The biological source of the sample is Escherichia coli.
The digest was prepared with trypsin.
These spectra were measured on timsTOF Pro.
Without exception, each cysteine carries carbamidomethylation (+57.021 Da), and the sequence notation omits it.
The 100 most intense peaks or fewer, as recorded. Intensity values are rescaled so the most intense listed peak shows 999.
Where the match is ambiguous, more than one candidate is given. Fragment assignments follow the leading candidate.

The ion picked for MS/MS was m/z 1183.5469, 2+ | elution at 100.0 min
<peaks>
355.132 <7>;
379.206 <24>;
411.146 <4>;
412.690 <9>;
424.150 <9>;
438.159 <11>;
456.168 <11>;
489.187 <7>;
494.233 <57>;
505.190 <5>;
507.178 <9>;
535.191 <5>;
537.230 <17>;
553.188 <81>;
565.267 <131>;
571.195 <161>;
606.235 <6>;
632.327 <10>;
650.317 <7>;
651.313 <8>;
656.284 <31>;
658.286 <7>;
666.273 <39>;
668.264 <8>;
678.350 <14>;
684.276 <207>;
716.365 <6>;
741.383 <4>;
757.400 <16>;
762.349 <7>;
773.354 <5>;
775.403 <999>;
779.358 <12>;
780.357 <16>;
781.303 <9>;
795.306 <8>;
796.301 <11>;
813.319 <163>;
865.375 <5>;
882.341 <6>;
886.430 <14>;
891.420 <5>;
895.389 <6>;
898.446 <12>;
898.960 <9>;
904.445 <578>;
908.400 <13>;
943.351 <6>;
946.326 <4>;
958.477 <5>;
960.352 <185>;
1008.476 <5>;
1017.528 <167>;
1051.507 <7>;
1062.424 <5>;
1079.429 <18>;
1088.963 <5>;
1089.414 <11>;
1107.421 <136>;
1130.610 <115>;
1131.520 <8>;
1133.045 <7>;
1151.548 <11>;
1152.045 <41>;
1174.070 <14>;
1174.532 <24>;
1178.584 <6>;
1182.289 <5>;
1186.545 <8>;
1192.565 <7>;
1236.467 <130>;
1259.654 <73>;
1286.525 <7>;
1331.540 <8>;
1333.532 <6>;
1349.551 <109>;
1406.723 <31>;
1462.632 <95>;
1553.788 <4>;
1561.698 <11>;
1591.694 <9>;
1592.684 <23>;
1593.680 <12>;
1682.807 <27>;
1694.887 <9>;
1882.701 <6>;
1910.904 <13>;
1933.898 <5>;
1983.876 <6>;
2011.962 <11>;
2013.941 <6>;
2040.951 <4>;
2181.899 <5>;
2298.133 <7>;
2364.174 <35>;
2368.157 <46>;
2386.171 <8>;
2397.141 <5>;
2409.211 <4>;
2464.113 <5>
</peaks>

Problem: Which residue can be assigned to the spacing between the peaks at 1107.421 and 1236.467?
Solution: Gap: 129.046 | Match: glutamate (E) | Residue mass: 129.043

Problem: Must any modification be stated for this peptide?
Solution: Yes, it has cyclisation to pyroglutamate on the N-terminus and oxidation on M8.

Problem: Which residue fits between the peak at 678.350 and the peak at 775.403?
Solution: Between the peaks lies a gap of 97.053, matching proline (P), for which the residue mass is 97.053.

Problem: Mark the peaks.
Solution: 379.206 = y3 | 494.233 = y4 | 565.267 = y5 | 678.350 = y6 | 775.403 = y7 | 904.445 = y8 | 1017.528 = y9 | 1130.610 = y10 | 1259.654 = y11 | 1406.723 = y12 | 1682.807 = y14 | 898.446 = y15²⁺ | 1910.904 = y16 | 2011.962 = y17 | 456.168 = b4 | 571.195 = b5 | 684.276 = b6 | 813.319 = b7 | 960.352 = b8 | 1107.421 = b9 | 1236.467 = b10 | 1349.551 = b11 | 1462.632 = b12 | 757.400 = y7-H2O | 886.430 = y8-H2O | 438.159 = b4-H2O | 553.188 = b5-H2O | 666.273 = b6-H2O | 795.306 = b7-H2O | 796.301 = b7-NH3 | 1089.414 = b9-H2O | 1331.540 = b11-H2O | 656.284 = a6 | 1079.429 = a9 | 1174.532 = p-H2O²⁺ | 424.150 = internal EM[+15.9949]F | 505.190 = internal DIEM[+15.9949] | 537.230 = internal IEM[+15.9949]F

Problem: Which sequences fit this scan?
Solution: [-17.0265]-QDQTDIEM[+15.9949]FELLEPIADGFR (confidence 99%)

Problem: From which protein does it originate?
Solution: Catalase-peroxidase 1 (katG1, Q7A978), residues 561 to 580.

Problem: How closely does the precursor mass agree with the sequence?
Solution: That is an error of +0.4 ppm, since the calculated m/z is 1183.5465.